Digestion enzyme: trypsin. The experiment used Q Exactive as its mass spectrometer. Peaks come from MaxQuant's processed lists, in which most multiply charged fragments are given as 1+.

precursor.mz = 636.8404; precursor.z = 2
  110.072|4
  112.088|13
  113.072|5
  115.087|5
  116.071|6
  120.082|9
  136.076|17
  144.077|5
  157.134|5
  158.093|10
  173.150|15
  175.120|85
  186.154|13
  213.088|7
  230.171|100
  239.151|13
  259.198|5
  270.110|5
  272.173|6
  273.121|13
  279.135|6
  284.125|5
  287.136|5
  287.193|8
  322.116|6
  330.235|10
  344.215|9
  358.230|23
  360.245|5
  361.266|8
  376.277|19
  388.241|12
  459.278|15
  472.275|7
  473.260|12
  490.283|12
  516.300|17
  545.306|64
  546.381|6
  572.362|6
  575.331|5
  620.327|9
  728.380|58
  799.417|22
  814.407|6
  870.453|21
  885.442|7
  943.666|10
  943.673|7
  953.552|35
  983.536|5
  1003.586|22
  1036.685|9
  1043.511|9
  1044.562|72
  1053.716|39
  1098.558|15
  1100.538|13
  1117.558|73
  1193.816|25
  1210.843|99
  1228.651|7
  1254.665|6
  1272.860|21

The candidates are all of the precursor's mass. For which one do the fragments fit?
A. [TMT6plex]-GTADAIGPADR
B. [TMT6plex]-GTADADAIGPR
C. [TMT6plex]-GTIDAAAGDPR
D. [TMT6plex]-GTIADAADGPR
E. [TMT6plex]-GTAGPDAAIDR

Answer: E

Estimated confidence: 99%
Fragment matches: 112.09 = imm. R-NH3; 158.09 = y1-NH3; 175.12 = y1; 230.17 = whole tag; 259.20 = a1; 270.11 = int(GPD); 273.12 = y2-NH3; 284.13 = int(PDA); 287.19 = b1; 360.25 = a2; 388.24 = b2; 459.28 = b3; 516.30 = b4; 545.31 = y5; 728.38 = b6; 799.42 = b7; 814.41 = y8; 870.45 = b8; 885.44 = y9; 983.54 = b9; 1098.56 = b10